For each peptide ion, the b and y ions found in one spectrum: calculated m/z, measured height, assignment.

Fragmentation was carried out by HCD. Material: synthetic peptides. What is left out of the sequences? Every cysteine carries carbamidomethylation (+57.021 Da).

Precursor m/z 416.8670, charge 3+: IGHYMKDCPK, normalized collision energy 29
```
568.255  100 [y9++]
941.422  67 [y7]
778.359  35 [y6]
244.166  28 [y2]
539.744  26 [y8++]
647.318  25 [y5]
519.223  23 [y4]
404.196  20 [y3]
147.113  11 [y1]
471.215  10 [y7++]
308.172  7 [b3]
171.113  4 [b2]
389.683  2 [y6++]
423.202  2 [b7++]
602.276  2 [b5]
324.163  1 [y5++]
551.744  1 [b9++]
```

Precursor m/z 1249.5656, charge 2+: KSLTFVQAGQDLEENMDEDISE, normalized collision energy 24
```
1075.981  100 [b19++]
1132.523  51 [b20++]
676.403  48 [b6]
875.499  34 [b8]
804.461  33 [b7]
1176.039  23 [b21++]
577.334  17 [b5]
1018.467  17 [b18++]
1060.579  16 [b10]
1288.690  13 [b12]
953.946  12 [b17++]
235.092  11 [y2]
896.433  10 [b16++]
952.356  10 [y8]
1175.605  10 [b11]
430.266  9 [b4]
1081.399  9 [y9]
1417.732  8 [b13]
707.273  7 [y6]
830.912  7 [b15++]
329.218  6 [b3]
463.203  6 [y4]
592.246  6 [y5]
838.313  6 [y7]
348.177  5 [y3]
932.520  5 [b9]
1210.442  5 [y10]
216.134  2 [b2]
773.891  2 [b14++]
1323.526  2 [y11]
1546.775  2 [b14]
```

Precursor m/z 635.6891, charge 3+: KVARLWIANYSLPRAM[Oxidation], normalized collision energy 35
```
490.244  100 [y4]
690.360  73 [y6]
603.328  31 [y5]
754.472  22 [b6]
853.424  22 [y7]
377.740  19 [b6++]
434.282  18 [b7++]
526.822  17 [b9++]
967.467  16 [y8]
1052.636  16 [b9]
166.053  15 [y1]
469.800  15 [b8++]
938.593  14 [b8]
867.556  12 [b7]
245.626  10 [y4++]
888.983  9 [y15++]
1038.504  9 [y9]
608.353  7 [b10++]
568.393  6 [b5]
455.309  5 [b4]
393.191  4 [y3]
237.090  3 [y2]
302.168  3 [y5++]
651.870  3 [b11++]
228.171  2 [b2]
299.208  1 [b3]
803.930  1 [y13++]
1215.700  1 [b10]
```

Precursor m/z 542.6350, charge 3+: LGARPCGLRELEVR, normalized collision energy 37
```
274.187  100 [y2]
676.859  100 [b12++]
175.119  58 [y1]
614.827  46 [y10++]
645.357  18 [y5]
171.113  15 [b2]
516.314  14 [y4]
555.795  14 [b10++]
491.274  13 [b9++]
612.338  13 [b11++]
398.251  11 [b4]
726.393  8 [b13++]
403.230  6 [y3]
825.440  5 [b8]
486.285  4 [y8++]
242.150  3 [b3]
356.682  2 [b7++]
401.233  2 [y6++]
566.301  2 [y9++]
```

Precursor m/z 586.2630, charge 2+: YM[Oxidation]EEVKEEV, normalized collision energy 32
```
504.266  100 [y4]
861.420  97 [y7]
311.106  87 [b2]
603.335  57 [y5]
118.086  43 [y1]
732.377  37 [y6]
504.731  33 [y8++]
569.191  33 [b4]
440.149  30 [b3]
1008.455  30 [y8]
668.260  20 [b5]
1054.440  17 [b8]
925.397  13 [b7]
527.724  10 [b8++]
463.202  7 [b7++]
796.355  3 [b6]
```

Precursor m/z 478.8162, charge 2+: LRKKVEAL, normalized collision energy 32
```
413.269  100 [b7++]
754.493  42 [b6]
377.750  39 [b6++]
422.274  38 [y7++]
132.102  29 [y1]
203.139  24 [y2]
625.451  22 [b5]
526.382  13 [b4]
843.541  12 [y7]
313.229  11 [b5++]
270.192  7 [b2]
687.440  7 [y6]
398.287  5 [b3]
```

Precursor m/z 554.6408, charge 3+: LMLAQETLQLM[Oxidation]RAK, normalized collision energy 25
```
709.395  100 [y12++]
652.853  32 [y11++]
774.915  22 [y13++]
245.132  18 [b2]
617.335  10 [y10++]
553.305  3 [y9++]
358.216  2 [b3]
634.370  1 [y5]
```

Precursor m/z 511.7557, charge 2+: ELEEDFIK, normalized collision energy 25
```
780.377  100 [y6]
651.335  80 [y5]
147.113  54 [y1]
522.292  53 [y4]
260.197  28 [y2]
407.265  22 [y3]
243.134  17 [b2]
390.692  14 [y6++]
326.171  9 [y5++]
447.234  8 [y7++]
893.461  4 [y7]
372.177  2 [b3]
```

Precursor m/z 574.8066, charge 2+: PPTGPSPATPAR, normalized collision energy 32
```
526.280  100 [y11++]
853.453  46 [y9]
954.500  43 [y10]
612.346  35 [y6]
1051.553  31 [y11]
796.431  27 [y8]
175.119  23 [y1]
353.182  11 [b4]
398.719  11 [y8++]
296.160  10 [b3]
343.209  10 [y3]
306.677  9 [y6++]
477.754  9 [y10++]
806.404  9 [b9]
427.230  8 [y9++]
699.378  8 [y7]
195.113  7 [b2]
974.494  7 [b11]
537.267  6 [b6]
444.257  4 [y4]
515.294  3 [y5]
705.357  3 [b8]
246.156  2 [y2]
350.193  2 [y7++]
634.320  1 [b7]
```

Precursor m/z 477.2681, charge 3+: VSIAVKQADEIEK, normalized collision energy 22
```
665.864  100 [y12++]
622.348  97 [y11++]
565.806  50 [y10++]
187.108  16 [b2]
530.288  13 [y9++]
480.753  5 [y8++]
518.282  3 [y4]
704.346  3 [y6]
832.405  3 [y7]
371.229  2 [b4]
633.309  2 [y5]
147.113  1 [y1]
300.192  1 [b3]
960.500  1 [y8]
```

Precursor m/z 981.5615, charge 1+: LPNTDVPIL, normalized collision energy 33
```
541.262  100 [b5]
640.330  35 [b6]
211.144  31 [b2]
342.239  25 [y3]
325.187  9 [b3]
426.235  9 [b4]
441.307  6 [y4]
245.186  4 [y2]
737.383  4 [b7]
850.467  4 [b8]
868.477  2 [y8]
```

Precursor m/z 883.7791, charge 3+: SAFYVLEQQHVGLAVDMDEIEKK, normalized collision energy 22
```
1041.530  100 [y18++]
856.438  40 [y15++]
984.988  40 [y17++]
1091.065  40 [y19++]
1172.596  40 [y20++]
306.145  20 [b3]
469.208  20 [b4]
568.277  20 [b5]
920.467  20 [y16++]
```

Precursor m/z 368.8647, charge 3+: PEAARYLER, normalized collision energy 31
```
504.267  100 [y8++]
439.746  62 [y7++]
175.119  34 [y1]
580.309  22 [y4]
417.246  10 [y3]
304.162  7 [y2]
404.227  6 [y6++]
227.103  5 [b2]
298.140  2 [b3]
368.709  2 [y5++]
```

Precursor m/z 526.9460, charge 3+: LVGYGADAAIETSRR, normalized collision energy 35
```
683.839  100 [y13++]
452.254  29 [y8++]
573.797  20 [y11++]
733.373  13 [y14++]
213.160  10 [b2]
655.328  9 [y12++]
175.119  6 [y1]
270.181  3 [b3]
509.767  3 [y9++]
519.300  3 [y4]
545.286  3 [y10++]
416.735  2 [y7++]
648.342  2 [y5]
761.426  1 [y6]
832.464  1 [y7]
```